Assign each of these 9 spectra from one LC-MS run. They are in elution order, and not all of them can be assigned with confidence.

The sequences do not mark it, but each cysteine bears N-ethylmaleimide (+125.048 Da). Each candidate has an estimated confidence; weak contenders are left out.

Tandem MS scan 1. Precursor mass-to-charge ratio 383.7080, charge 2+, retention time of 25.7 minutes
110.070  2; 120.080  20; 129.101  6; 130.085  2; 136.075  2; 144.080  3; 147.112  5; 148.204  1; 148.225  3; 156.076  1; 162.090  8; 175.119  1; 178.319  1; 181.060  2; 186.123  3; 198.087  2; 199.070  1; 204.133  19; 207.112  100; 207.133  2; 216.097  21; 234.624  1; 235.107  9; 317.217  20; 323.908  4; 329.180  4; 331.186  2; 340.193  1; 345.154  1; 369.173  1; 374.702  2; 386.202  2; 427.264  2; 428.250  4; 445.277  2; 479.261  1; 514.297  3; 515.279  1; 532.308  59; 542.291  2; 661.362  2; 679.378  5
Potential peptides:
1. SFSQIGK 0.99
Annotated peaks:
F immonium 120.080
y_1-H2O 129.101
y_1-NH3 130.085
y_1 147.112
y_2-H2O 186.123
int SQ-H2O 198.087
y_2 204.133
a_2 207.112
int SQ 216.097
b_2 235.107
y_3 317.217
int SQI 329.180
y_6-H2O²⁺ 331.186
y_6²⁺ 340.193
precursor-H2O²⁺ 374.702
int SQIG 386.202
y_4-H2O 427.264
y_4-NH3 428.250
y_4 445.277
y_5-H2O 514.297
y_5-NH3 515.279
y_5 532.308
y_6-H2O 661.362
y_6 679.378

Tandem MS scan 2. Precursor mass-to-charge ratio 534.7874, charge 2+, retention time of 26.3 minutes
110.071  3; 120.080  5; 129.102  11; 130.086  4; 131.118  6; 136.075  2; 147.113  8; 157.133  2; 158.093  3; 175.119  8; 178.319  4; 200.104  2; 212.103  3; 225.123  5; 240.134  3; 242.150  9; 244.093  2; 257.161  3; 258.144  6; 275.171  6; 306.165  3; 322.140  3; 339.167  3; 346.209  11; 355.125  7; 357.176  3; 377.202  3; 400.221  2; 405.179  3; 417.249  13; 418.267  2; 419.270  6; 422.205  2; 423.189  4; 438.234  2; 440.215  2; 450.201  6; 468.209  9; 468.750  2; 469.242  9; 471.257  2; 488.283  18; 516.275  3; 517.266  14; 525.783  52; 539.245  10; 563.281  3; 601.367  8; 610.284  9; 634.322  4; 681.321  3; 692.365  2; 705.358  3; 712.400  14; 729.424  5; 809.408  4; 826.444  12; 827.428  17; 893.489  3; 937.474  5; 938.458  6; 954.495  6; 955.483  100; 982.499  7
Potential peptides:
1. IQDQ[Ammonia-loss]LAAAQK 0.75
Annotated peaks:
y_1-H2O 129.102
y_1-NH3 130.086
y_1 147.113
int AQ 200.104
b_2-NH3 225.123
b_2 242.150
int QD 244.093
y_2-H2O 257.161
y_2-NH3 258.144
y_2 275.171
b_3-H2O 339.167
y_3 346.209
int QDQ[Ammonia-loss] 355.125
b_3 357.176
y_4-NH3 400.221
y_4 417.249
a_4 440.215
b_4-H2O 450.201
b_4 468.209
y_9-H2O²⁺ 469.242
y_5-NH3 471.257
y_5 488.283
precursor-H2O²⁺ 525.783
b_5-H2O 563.281
y_6 601.367
b_6-H2O 634.322
b_7-H2O 705.358
y_7 712.400
y_8-H2O 809.408
y_8 827.428
y_9-H2O 937.474
y_9-NH3 938.458
y_9 955.483

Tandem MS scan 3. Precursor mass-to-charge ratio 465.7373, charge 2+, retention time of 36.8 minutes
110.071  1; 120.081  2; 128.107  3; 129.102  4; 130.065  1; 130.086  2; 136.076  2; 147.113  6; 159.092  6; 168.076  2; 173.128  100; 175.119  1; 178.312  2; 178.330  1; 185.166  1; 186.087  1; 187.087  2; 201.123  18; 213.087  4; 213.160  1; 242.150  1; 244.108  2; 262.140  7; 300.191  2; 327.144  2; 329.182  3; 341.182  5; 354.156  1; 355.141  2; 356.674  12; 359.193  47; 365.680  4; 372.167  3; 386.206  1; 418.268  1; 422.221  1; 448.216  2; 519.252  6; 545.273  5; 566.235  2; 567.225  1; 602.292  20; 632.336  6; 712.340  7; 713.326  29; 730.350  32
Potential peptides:
1. SIQGWPDK 0.99
Annotated peaks:
y_1-H2O 129.102
y_1-NH3 130.086
y_1 147.113
W immonium 159.092
a_2 173.128
int QG 186.087
b_2 201.123
int PD 213.087
int IQ 242.150
int GW 244.108
y_2 262.140
b_3 329.182
y_3-H2O 341.182
y_6-H2O²⁺ 356.674
y_3 359.193
y_6²⁺ 365.680
int QGW 372.167
b_4 386.206
y_7²⁺ 422.221
y_4 545.273
y_5 602.292
y_6-H2O 712.340
y_6-NH3 713.326
y_6 730.350

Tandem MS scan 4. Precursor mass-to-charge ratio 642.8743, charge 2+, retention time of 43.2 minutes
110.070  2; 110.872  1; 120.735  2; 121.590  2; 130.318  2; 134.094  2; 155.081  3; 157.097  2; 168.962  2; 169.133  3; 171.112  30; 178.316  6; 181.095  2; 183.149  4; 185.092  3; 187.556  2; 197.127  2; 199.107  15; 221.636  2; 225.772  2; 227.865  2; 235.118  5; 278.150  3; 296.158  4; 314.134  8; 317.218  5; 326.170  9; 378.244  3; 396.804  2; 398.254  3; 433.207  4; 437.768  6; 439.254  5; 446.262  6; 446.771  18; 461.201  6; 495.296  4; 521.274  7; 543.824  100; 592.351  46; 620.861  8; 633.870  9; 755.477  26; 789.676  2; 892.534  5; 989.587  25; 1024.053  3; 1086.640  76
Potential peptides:
1. TPPPHPLVASLR 0.90
Annotated peaks:
H immonium 110.070
a_2 171.112
b_2-H2O 181.095
b_2 199.107
int PH 235.118
b_3-H2O 278.150
b_3 296.158
y_7²⁺ 378.244
y_8-H2O²⁺ 437.768
y_8²⁺ 446.771
y_9²⁺ 495.296
y_10²⁺ 543.824
y_11²⁺ 592.351
precursor-H2O²⁺ 633.870
y_7 755.477
y_8 892.534
y_9 989.587
y_10 1086.640

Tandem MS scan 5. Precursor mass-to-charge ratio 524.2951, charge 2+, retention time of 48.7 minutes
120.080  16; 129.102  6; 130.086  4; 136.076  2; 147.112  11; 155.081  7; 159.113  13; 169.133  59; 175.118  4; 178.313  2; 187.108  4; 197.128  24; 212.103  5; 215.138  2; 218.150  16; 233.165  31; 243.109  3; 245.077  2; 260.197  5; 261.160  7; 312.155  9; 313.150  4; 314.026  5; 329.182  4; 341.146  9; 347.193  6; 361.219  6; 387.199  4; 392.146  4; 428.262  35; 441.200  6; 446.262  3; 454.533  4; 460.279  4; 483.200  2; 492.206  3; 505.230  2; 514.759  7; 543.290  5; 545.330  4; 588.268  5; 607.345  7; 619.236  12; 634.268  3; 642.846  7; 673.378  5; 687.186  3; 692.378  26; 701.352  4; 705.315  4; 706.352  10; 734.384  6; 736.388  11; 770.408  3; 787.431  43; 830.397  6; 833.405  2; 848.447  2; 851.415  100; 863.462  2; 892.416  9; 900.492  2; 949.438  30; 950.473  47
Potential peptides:
1. FINQVADLK 0.90
Annotated peaks:
F immonium 120.080
y_1-H2O 129.102
y_1-NH3 130.086
y_1 147.112
a_2 233.165
y_2 260.197
b_2 261.160
y_4 446.262
y_5 545.330
y_7-NH3 770.408
y_7 787.431

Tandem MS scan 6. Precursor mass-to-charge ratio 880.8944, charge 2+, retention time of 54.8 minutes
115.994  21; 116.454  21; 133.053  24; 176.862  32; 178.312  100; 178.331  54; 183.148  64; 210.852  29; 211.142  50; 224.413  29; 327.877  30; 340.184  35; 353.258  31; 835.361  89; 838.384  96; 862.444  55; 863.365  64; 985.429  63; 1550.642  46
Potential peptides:
1. PIESWYM[Oxidation]PGETYGSK 0.90
Annotated peaks:
a_2 183.148
b_2 211.142
b_3 340.184
y_8 838.384
y_9 985.429
y_13 1550.642

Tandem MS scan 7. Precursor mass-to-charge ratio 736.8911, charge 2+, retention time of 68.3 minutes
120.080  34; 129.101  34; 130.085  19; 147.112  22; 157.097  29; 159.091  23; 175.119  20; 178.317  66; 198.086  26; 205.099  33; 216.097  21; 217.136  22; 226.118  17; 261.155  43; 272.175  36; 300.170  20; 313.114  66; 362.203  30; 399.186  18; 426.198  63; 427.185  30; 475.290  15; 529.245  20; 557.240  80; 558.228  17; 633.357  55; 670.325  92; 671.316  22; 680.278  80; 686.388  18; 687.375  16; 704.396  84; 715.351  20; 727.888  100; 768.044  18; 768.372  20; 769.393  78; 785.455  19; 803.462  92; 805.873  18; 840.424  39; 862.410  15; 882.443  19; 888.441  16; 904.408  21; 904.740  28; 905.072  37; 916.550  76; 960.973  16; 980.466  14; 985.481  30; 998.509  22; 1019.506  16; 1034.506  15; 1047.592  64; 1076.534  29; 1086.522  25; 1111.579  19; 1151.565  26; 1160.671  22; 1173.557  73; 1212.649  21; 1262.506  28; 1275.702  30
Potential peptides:
1. QSD[Dehydrated]IMIVAGTLTNK 0.55
2. QS[Dehydrated]DIMIVAGTLTNK 0.35
Positional isomers that this scan does not fully resolve.
Annotated peaks, assuming the first:
y_1-H2O 129.101
y_1-NH3 130.085
y_1 147.112
b_2-H2O 198.086
b_2 216.097
y_2 261.155
b_3 313.114
y_3 362.203
b_4 426.198
y_4 475.290
a_5 529.245
b_5 557.240
y_6 633.357
b_6 670.325
y_7-H2O 686.388
y_7-NH3 687.375
y_7 704.396
precursor-H2O²⁺ 727.888
b_7 769.393
y_8-H2O 785.455
y_8 803.462
b_8 840.424
y_9 916.550
b_10 998.509
y_10 1047.592
b_11 1111.579
y_11 1160.671
b_12 1212.649

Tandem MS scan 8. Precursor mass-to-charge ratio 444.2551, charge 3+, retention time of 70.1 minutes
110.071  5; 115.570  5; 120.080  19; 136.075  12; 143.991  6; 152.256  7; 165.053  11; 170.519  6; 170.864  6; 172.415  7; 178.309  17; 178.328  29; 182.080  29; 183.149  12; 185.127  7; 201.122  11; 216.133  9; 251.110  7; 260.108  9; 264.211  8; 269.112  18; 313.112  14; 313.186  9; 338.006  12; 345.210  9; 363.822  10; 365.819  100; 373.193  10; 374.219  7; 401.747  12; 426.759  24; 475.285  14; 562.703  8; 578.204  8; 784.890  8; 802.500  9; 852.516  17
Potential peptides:
1. KLHNVLFPISY 0.80
Annotated peaks:
H immonium 110.071
F immonium 120.080
Y immonium 136.075
y_1 182.080
y_2 269.112
b_7²⁺ 426.759
b_8²⁺ 475.285
b_7 852.516

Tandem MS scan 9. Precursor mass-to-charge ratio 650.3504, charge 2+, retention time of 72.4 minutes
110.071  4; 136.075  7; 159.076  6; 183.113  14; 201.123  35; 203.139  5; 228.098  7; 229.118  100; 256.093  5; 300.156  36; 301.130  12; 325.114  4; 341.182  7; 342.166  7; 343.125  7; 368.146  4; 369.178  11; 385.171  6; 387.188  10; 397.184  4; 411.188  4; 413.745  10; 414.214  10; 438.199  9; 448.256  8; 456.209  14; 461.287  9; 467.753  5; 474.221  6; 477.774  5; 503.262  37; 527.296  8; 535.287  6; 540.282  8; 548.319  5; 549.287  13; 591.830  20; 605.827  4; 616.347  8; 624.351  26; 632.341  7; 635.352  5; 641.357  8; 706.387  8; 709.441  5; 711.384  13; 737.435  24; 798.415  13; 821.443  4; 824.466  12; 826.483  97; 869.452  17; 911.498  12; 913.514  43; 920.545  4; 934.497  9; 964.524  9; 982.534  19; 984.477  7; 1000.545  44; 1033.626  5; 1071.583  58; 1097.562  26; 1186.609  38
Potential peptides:
1. LDASSPLIHYIA 0.99
Annotated peaks:
H immonium 110.071
Y immonium 136.075
int AS 159.076
a_2 201.123
y_2 203.139
b_2 229.118
b_3 300.156
int HY 301.130
b_4-H2O 369.178
b_4 387.188
y_7²⁺ 413.745
int IHY 414.214
y_8-H2O²⁺ 448.256
b_5-H2O 456.209
int PLIH 461.287
b_9²⁺ 467.753
b_5 474.221
y_4 503.262
y_10-H2O²⁺ 527.296
b_10-H2O²⁺ 540.282
b_10²⁺ 549.287
b_11²⁺ 605.827
y_5 616.347
int PLIHY 624.351
int PLIHYI 737.435
y_7 826.483
y_8 913.514
b_9 934.497
y_9-H2O 982.534
y_9 1000.545
y_10 1071.583
b_10 1097.562
y_11 1186.609

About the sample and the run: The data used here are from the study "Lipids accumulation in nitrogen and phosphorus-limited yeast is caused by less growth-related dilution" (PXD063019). Species listed for the study: Yarrowia lipolytica and Rhodotorula toruloides. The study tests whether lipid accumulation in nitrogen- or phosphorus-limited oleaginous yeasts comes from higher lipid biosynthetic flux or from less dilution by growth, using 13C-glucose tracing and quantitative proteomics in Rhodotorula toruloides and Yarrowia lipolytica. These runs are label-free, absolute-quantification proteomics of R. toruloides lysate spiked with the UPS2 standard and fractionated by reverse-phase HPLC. Sample details: strain: IFO0880; material: cells; method: label-free data-dependent acquisition, Orbitrap Fusion Lumos. Digestion was done with trypsin. The experiment used HCD for fragmentation.